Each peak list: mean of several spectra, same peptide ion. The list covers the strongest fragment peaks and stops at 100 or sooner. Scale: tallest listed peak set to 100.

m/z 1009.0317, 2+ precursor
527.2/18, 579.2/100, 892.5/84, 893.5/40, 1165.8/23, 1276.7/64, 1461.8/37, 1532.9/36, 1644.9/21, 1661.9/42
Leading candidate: GVSLQANAGDVISIIGSSGSGK
Estimated confidence: 0.60
Fragment ions: 579.2 is y7; 892.5 is y10; 1276.7 is y14; 1461.8 is y16; 1532.9 is y17; 893.5 is y10 M+1

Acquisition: Sample species: Escherichia coli. Dissociation method: HCD. The fragment scans are low resolution (about ±0.5 m/z).